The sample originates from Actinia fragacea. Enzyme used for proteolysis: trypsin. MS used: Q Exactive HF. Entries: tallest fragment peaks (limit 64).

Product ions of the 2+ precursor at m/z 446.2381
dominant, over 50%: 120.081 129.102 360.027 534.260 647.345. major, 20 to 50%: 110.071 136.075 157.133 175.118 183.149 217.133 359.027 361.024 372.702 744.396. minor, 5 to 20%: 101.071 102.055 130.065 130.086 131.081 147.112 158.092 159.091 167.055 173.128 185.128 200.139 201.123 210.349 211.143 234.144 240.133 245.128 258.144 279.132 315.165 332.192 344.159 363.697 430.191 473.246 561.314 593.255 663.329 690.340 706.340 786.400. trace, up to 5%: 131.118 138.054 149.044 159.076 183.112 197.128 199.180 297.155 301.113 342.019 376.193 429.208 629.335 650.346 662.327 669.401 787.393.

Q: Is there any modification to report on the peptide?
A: No.

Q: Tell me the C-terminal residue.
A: R = arginine.

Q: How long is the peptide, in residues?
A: The peptide is 8 residues long.

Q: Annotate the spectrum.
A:
* 175.118 = y(1) +R
* 376.193 = y(3) +NS
* 534.260 = y(5) +SA
* 647.345 = y(6) +L
* 744.396 = y(7) +P
* 372.702 = y(7)++
* 245.128 = b(2) +FP
* 158.092 = y(1)-NH3
* 629.335 = y(6)-H2O
* 363.697 = y(7)-H2O++
* 217.133 = a(2)
* 120.081 = imm F

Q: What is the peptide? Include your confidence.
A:
#1 FPLSANSR (prob. 98%)

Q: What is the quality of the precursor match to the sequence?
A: Calculated m/z 446.2378 implies an error of +0.7 ppm.